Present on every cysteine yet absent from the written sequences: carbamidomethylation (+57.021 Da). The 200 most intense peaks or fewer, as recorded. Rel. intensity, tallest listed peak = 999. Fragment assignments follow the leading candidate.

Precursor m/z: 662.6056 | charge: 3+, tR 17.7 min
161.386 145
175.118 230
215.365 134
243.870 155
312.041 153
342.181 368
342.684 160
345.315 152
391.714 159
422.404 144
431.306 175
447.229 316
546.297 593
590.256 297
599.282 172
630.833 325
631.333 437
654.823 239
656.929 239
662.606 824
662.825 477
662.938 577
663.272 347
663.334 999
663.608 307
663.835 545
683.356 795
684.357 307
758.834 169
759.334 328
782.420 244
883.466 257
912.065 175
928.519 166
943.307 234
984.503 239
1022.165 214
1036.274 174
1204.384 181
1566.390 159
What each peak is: 175.12 -> y(1); 447.23 -> y(4); 546.30 -> y(5); 683.36 -> y(6); 342.18 -> y(6)(2+); 782.42 -> y(7); 391.71 -> y(7)(2+); 883.47 -> y(8); 758.83 -> y(14)(2+); 590.26 -> y(16)(3+); 943.31 -> b(9); 1204.38 -> b(11); 656.93 -> precursor-17(3+); 662.61 -> precursor(3+); 342.68 -> y(6)(2+) isotope; 662.94 -> precursor(3+) isotope; 663.27 -> precursor(3+) 2nd isotope; 663.61 -> precursor(3+) 3rd isotope; 684.36 -> y(6) isotope
Call: GCDHGQCGACTVHVNGTR 90%
Modified residues: only the fixed ones
Molecular formula: C75H120N30O28S3
Calculated mass: 1984.8050 Da
Mass error: -5.1 ppm
Backbone bonds with an ion: 9 of 17
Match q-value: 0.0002
Residues whose order the peaks leave open: G1-C2, D3-H4, G5-A9, N15-T17

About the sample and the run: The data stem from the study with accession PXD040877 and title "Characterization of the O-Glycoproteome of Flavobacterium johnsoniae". Taxonomy: Flavobacterium johnsoniae UW101. Sample conditions: strain: UW101; material: soluble fraction; extract: SDS-PAGE gel bands, trypsin digest. Digestion enzyme: trypsin. Recorded on Orbitrap Fusion Lumos.